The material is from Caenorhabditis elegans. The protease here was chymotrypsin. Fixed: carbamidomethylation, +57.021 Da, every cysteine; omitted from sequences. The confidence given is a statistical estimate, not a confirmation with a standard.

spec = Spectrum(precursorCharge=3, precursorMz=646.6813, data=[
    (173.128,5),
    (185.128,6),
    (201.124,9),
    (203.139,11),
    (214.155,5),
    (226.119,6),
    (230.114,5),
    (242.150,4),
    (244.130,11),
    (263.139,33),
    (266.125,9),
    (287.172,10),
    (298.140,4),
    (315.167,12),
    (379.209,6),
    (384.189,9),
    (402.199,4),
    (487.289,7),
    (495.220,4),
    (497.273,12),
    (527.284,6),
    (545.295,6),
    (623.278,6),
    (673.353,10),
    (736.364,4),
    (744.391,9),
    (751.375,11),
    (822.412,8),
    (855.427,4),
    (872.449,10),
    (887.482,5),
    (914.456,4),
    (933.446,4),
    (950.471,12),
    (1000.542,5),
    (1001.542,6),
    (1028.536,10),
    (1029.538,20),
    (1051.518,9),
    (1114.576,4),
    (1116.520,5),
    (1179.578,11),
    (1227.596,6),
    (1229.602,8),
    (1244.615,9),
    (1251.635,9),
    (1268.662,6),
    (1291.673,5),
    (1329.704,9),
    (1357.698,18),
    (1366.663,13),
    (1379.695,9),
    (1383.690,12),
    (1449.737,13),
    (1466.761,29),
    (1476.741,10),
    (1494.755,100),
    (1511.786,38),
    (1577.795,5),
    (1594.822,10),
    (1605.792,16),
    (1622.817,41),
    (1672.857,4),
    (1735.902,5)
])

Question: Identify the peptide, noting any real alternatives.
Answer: KDSLTQAQKDELHQIAL
Posterior probability: 99%

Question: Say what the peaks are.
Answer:
185.13  y(2)-H2O+
203.14  y(2)+
226.12  b(2)-H2O+
244.13  b(2)+
379.21  internal-LHQ
495.22  internal-DELH
527.28  b(5)-H2O+
545.30  b(5)+
673.35  b(6)+
744.39  b(7)+
855.43  b(8)-NH3+
872.45  b(8)+
1000.54  b(9)+
1001.54  b(9)+ M+1
1227.60  b(11)-NH3+
1244.62  b(11)+
1329.70  a(12)+
1357.70  b(12)+
1466.76  a(13)+
1476.74  b(13)-H2O+
1494.76  b(13)+
1594.82  a(14)+
1605.79  b(14)-NH3+
1622.82  b(14)+
1735.90  b(15)+

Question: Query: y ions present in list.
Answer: y2.

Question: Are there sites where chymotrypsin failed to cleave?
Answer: Missed cleavages: 2; C-terminal to L4 and L12.

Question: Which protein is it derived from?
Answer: Fructose-bisphosphate aldolase 2 (aldo-2, P46563), residues 9 to 25.

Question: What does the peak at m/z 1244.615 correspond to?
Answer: m/z: 1244.615 | Ion: b(11)+ | Description: the first 11 residues (KDSLTQAQKDE), charge 1+